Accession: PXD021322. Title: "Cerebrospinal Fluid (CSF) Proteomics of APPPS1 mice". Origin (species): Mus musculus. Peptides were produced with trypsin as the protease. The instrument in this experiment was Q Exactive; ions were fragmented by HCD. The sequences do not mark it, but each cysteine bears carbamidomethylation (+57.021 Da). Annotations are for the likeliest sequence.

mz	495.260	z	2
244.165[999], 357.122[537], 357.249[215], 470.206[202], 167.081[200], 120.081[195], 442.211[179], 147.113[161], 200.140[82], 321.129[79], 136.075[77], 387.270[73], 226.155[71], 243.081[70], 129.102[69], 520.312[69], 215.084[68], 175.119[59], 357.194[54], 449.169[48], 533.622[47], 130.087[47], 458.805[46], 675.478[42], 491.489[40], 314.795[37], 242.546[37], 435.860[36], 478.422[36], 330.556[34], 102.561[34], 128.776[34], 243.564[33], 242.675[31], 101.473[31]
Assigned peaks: 147.11 is y1; 244.17 is y2; 357.25 is y3; 520.31 is y4; 243.08 is b2; 357.12 is b3; 470.21 is b4; 129.10 is y1-H2O; 130.09 is y1-NH3; 226.16 is y2-H2O; 215.08 is a2; 442.21 is a4; 136.08 is immonium Y
Possible identities: {"[-17.0265]-QMNLYIPK": "99%"}
PTMs: cyclisation to pyroglutamate on the N-terminus | Formula: C46H72N10O12S | Cleavages seen: 6 of 7 | Source protein: Corticosteroid-binding globulin (Serpina6, Q06770) | Position in protein: 289-296 | Species: Mus musculus